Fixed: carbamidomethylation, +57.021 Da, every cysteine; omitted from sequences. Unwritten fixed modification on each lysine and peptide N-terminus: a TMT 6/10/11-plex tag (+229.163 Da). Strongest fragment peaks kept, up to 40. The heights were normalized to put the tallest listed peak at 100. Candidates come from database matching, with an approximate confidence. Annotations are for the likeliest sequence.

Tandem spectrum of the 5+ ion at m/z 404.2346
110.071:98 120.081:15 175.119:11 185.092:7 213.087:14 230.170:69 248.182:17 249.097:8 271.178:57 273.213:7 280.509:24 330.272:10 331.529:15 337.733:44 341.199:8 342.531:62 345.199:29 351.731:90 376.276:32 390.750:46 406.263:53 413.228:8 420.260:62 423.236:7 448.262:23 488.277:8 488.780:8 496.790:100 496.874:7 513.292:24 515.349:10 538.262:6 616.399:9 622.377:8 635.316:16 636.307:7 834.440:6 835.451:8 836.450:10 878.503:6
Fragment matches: y_1 +K 376.276, y_4++ +FTR 390.750, y_5++ +D 448.262, y_6++ +P 496.790, y_6+++ 331.529, b_1 +D 345.199, b_2++ +K 351.731, b_3++ +H 420.260, b_3+++ 280.509, b_5++ +AD 513.292, b_5+++ 342.531, b_7+++ +PD 413.228, y_2-NH3 515.349, y_3-NH3 616.399, y_6-NH3++ 488.277, int(DP-CO) 185.092, int(DP) 213.087, immonium H 110.071, immonium F 120.081, whole tag 230.170, y_6-NH3++ 13C 488.780
Suggested sequence: DKHADPDFTRK [0.99]
Modifications: only the fixed ones
Elemental formula: C81[13C]12H148N21[15N]3O25
Theoretical neutral mass: 2016.1361 Da
Mass error: +0.3 ppm
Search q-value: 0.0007
From protein: Inter-alpha-trypsin inhibitor heavy chain H2 (ITIH2, P19823)
Residues: 572-582
Taxon: Homo sapiens
Neutral mass: 2016.137 Da
Residues whose order the peaks leave open: A4-D5, F8-R10

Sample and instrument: The biological source of the sample is Homo sapiens. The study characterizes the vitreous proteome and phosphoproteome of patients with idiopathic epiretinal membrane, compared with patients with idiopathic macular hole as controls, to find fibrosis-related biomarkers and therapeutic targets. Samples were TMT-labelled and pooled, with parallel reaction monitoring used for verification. Experimental condition: material: vitreous humor. The peptides result from digestion with trypsin. Fragment spectra were generated by HCD and measured on Orbitrap Exploris 480.